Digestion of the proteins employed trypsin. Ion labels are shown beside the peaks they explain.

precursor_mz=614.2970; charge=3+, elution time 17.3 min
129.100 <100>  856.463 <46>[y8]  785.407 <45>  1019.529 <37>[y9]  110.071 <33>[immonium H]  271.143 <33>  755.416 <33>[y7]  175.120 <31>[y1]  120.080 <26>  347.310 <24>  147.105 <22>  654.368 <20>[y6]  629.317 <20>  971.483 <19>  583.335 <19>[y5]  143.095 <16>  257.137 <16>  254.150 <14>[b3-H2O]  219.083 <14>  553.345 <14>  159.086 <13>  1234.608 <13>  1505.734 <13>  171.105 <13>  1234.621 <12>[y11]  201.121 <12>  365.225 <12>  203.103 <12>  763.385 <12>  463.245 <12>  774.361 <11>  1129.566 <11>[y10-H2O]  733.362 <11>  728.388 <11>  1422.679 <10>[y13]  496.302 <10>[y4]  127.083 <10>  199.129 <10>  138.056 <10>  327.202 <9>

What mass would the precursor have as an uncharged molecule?
1839.869 Da, the result of (m/z minus 1.00728) times 3.

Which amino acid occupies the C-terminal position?
Arginine (R)

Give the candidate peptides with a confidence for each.
ASIM(ox)GMSQYTTASHIAR (prob. 0.90); ASIMGM(ox)SQYTTASHIAR (prob. 0.05)

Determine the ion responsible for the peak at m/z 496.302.
The m/z 496.302 peak is y4, meaning the last 4 residues (HIAR), charge 1+.

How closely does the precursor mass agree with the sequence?
The m/z calculates to 614.2942, so the error is +4.6 ppm.

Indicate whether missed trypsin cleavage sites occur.
The peptide contains none.